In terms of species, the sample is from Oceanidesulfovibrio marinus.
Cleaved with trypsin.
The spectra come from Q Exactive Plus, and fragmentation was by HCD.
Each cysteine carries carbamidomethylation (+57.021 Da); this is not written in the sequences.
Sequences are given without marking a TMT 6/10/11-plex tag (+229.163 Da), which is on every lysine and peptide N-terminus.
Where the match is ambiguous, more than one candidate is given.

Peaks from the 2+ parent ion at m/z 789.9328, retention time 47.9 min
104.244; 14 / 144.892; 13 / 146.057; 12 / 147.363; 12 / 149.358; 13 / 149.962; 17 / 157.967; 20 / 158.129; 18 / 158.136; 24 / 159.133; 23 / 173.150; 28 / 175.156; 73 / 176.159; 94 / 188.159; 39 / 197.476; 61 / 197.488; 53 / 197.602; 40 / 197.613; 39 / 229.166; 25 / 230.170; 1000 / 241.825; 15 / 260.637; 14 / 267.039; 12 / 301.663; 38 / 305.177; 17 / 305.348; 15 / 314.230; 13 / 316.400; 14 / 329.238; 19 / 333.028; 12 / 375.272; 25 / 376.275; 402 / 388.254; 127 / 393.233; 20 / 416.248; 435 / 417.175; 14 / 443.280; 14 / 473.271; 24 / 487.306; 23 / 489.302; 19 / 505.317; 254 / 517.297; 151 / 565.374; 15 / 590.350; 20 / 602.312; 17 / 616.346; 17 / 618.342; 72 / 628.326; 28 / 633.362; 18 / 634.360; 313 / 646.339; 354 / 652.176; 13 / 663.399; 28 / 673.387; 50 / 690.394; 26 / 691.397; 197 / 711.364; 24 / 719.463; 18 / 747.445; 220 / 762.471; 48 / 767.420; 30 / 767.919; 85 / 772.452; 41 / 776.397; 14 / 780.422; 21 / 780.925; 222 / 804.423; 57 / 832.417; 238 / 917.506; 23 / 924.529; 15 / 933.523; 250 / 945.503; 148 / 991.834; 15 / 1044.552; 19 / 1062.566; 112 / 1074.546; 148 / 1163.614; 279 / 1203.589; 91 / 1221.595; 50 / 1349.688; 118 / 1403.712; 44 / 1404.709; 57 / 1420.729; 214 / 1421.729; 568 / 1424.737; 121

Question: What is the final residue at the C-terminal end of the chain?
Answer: Lysine (K).

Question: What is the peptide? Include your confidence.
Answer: {"WTEWIEEK": "99%"}

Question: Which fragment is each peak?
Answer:
ion	m/z
intact tag	230.170
y1	376.275
a1	388.254
b1	416.248
internal TEW	417.175
y2-H2O	487.306
a2	489.302
y2	505.317
b2	517.297
y3-H2O	616.346
a3	618.342
b3-H2O	628.326
y3	634.360
b3	646.339
y4	747.445
precursor-H2O²⁺	780.925
a4	804.423
b4	832.417
a5	917.506
y5	933.523
b5	945.503
y6-H2O	1044.552
y6	1062.566
b6	1074.546
y7	1163.614
b7	1203.589

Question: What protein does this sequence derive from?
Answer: Peroxiredoxin (DQK91_00535, A0A6P1ZPG7), residues 84 to 91.

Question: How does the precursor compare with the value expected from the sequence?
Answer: m/z calculated: 789.9320. Resulting error: +1.0 ppm.